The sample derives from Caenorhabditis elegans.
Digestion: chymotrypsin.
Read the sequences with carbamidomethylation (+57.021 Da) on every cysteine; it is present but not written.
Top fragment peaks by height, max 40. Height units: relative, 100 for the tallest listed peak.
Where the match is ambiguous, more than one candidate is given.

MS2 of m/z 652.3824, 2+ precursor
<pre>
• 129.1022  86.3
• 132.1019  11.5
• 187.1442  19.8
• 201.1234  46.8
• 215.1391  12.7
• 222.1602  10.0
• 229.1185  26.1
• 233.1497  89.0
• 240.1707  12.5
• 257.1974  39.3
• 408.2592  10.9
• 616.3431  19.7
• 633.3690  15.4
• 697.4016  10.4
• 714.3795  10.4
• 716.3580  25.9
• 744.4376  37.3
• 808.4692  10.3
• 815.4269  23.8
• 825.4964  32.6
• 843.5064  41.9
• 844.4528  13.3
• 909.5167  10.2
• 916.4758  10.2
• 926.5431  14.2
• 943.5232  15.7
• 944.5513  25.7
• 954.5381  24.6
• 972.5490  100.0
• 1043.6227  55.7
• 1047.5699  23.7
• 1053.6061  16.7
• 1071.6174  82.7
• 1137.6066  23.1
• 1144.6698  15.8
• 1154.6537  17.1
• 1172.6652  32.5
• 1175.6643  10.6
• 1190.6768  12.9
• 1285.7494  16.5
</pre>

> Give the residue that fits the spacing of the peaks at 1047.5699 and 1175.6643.
The gap comes to 128.0944. The residue that fits is lysine (K), residue mass 128.0950.

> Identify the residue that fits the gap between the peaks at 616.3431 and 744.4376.
Between the peaks lies a gap of 128.0945, matching lysine (K), for which the residue mass is 128.0950.

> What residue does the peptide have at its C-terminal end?
L/I (leucine or isoleucine).

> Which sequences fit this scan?
#1 KKTNGSKVEVTL (firm, 99%)

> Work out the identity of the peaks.
132.10 [y1] | 201.12 [int. VT] | 215.14 [y2-H2O] | 229.12 [int. VE] | 233.15 [y2] | 240.17 [b2-NH3] | 257.20 [b2] | 616.34 [b6] | 744.44 [b7] | 825.50 [b8-H2O] | 843.51 [b8] | 944.55 [a9] | 954.54 [b9-H2O] | 972.55 [b9] | 1043.62 [a10] | 1047.57 [y10] | 1053.61 [b10-H2O] | 1071.62 [b10] | 1144.67 [a11] | 1154.65 [b11-H2O] | 1172.67 [b11] | 1175.66 [y11]

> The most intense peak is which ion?
m/z 972.5490 is identified as b9, representing the first 9 residues (KKTNGSKVE), charge 1+.

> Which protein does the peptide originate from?
Probable aconitate hydratase, mitochondrial (aco-2, P34455), residues 737 to 748.